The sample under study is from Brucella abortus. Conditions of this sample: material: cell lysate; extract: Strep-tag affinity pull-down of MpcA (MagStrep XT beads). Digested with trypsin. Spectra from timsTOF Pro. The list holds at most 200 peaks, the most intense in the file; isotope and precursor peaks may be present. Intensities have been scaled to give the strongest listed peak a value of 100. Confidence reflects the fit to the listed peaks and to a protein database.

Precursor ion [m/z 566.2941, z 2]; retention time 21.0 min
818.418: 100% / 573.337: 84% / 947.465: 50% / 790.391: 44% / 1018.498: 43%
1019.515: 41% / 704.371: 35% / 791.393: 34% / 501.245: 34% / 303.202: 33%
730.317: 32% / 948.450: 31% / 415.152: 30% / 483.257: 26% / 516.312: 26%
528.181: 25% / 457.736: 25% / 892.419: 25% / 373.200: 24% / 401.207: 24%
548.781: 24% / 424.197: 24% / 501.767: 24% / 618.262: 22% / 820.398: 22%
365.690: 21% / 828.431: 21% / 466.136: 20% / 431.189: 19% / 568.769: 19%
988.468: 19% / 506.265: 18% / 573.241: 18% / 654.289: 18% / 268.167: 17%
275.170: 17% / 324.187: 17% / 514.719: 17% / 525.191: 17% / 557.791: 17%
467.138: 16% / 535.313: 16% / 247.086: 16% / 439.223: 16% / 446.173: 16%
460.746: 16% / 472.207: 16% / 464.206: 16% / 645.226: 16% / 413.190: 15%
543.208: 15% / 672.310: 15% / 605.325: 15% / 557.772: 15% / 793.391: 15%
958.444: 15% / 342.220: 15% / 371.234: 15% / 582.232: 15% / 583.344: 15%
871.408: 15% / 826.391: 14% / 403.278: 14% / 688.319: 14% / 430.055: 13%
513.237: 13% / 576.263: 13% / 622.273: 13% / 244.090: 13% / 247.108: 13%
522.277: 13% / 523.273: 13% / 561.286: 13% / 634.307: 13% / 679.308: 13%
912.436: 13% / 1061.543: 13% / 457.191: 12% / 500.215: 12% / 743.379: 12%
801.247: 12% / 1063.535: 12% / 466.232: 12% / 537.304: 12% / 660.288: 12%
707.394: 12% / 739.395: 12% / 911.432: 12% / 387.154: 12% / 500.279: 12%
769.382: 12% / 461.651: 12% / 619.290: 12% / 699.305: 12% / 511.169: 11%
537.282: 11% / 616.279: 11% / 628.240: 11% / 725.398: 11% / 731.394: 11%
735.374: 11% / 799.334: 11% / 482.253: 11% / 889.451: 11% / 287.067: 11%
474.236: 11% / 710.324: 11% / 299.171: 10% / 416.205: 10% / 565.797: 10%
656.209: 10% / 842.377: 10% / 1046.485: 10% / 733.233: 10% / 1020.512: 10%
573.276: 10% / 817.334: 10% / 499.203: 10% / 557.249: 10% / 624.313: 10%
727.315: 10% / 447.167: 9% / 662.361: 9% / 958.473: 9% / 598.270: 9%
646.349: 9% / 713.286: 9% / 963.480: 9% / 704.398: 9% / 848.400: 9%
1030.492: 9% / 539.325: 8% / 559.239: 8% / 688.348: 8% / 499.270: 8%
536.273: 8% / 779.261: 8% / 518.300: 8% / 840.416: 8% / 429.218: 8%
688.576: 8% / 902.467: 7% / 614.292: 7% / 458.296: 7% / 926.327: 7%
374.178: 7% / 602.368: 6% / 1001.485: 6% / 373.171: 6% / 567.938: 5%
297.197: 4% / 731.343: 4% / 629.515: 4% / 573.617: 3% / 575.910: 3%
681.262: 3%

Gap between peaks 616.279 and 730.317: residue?
The observed gap, 114.038, agrees with the residue mass of asparagine (N), 114.043.

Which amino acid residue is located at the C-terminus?
Lysine, K.

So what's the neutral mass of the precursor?
M = (m/z − 1.00728) × 2 = 1130.574 Da.

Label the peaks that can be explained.
  303.202 y3
  446.173 internal-AENM
  474.236 y9²⁺
  501.245 y10-NH3²⁺
  516.312 y5
  573.337 y6
  598.270 b6-H2O
  616.279 b6
  704.371 y7
  713.286 b7-NH3
  730.317 b7
  818.418 y8
  911.432 b9-NH3
  912.436 b9-NH3+i
  947.465 y9
  1018.498 y10

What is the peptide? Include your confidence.
IAENMGNVVGK (99%)

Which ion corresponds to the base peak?
The ion y8 gives the peak at m/z 818.418; it corresponds to the last 8 residues (NMGNVVGK), charge 1+.

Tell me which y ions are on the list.
y3, y5, y6, y7, y8, y9 and y10.

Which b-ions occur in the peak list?
b6 and b7.

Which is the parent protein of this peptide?
Heme transporter BhuA (BruAb2_0235, Q579L1), residues 594 to 604.